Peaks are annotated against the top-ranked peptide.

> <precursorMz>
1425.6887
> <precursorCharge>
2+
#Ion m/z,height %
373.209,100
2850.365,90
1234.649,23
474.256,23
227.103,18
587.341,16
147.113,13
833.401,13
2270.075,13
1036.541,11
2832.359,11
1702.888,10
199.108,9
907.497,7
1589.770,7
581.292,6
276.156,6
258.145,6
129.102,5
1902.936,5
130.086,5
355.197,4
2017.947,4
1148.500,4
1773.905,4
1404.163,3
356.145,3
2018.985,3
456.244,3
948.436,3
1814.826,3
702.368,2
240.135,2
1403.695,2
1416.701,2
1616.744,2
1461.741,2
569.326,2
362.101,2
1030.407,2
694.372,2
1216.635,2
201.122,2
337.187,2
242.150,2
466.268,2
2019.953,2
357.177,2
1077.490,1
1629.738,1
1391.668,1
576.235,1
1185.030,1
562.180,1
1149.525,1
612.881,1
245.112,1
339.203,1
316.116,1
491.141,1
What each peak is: 147.113 [y1], 276.156 [y2], 373.209 [y3], 474.256 [y4], 587.341 [y5], 702.368 [y6], 833.401 [y7], 948.436 [y8], 1077.490 [y9], 1148.500 [y10], 1616.744 [y14], 1814.826 [y16], 2270.075 [y20], 466.268 [b4], 581.292 [b5], 694.372 [b6], 907.497 [b8], 1036.541 [b9], 1234.649 [b11], 1589.770 [b14], 1702.888 [b15], 1773.905 [b16], 1902.936 [b17], 2017.947 [b18], 129.102 [y1-H2O], 130.086 [y1-NH3], 258.145 [y2-H2O], 355.197 [y3-H2O], 456.244 [y4-H2O], 569.326 [y5-H2O], 1216.635 [b11-H2O], 1416.701 [prec-H2O++], 2850.365 [prec], 199.108 [int PT], 227.103 [int EP], 242.150 [int LQ], 316.116 [int AED], 356.145 [int PEE], 357.177 [int LQD], 362.101 [int DMD], 491.141 [int EDMD]
Candidate: [-17.0265]-QLLQDLGREPTPEEIAEDMDLTPEK
Assignment confidence: very strong
Close rivals: none
PTMs: cyclisation to pyroglutamate on the N-terminus | Chemical formula: C122H196N30O46S | Mass error: -0.4 ppm | Bonds covered: 17 of 24 | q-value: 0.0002 | Species: Bacillus subtilis | Order not shown by the fragments: Q1-Q4, G7-R8, P10-T11, P12-E14

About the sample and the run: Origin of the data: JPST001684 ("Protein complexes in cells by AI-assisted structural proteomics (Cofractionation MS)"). Taxonomy: Bacillus subtilis subsp. subtilis str. 168. The sample: strain: 168. The digestion used trypsin. Data acquired on Q Exactive.